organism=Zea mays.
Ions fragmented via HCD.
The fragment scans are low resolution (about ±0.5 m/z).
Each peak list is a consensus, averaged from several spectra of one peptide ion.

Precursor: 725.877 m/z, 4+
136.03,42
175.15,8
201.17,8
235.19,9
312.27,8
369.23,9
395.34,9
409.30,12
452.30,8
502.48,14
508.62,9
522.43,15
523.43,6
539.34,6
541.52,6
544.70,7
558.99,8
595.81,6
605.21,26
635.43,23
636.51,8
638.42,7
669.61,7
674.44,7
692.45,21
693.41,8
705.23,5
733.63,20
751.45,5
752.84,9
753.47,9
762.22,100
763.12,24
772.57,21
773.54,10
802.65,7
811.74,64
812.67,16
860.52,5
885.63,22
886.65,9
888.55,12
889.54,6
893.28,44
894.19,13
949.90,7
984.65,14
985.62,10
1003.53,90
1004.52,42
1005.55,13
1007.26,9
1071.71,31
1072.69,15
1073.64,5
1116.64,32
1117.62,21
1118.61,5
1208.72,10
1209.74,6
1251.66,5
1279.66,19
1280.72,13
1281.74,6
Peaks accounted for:
ion	m/z
Imm-Y	136.03
y1	175.15
b6 2+	395.34
y3	409.30
b8 2+	502.48
y14 3+	508.62
y4	522.43
y4 13C	523.43
y15 3+	541.52
b9 2+	558.99
y5 or b4	635.43
y11 2+	669.61
b5-H2O	674.44
b5	692.45
b5 13C	693.41
y13 2+	733.63
y14 2+	762.22
y6	772.57
y6 13C	773.54
y15-H2O 2+	802.65
y15 2+	811.74
a7	860.52
y7	885.63
y7 13C	886.65
b7	888.55
b7 13C	889.54
y16 2+	893.28
y8	984.65
y8 13C	985.62
b8	1003.53
b8 13C	1004.52
y18 2+	1007.26
y9	1071.71
y9 13C	1072.69
b9	1116.64
b9 13C	1117.62
y10	1208.72
y10 13C	1209.74
a10	1251.66
b10	1279.66
b10 13C	1280.72
Best hit: ERYWGPVDIYVGGAEHSVLHLLYAR [99%]
Modified residues: none
Intensity explained: 79%
Bond coverage: 17 of 24
Stretches of unproven order: E1-G5, G13-A14, H20-L21, Y23-A24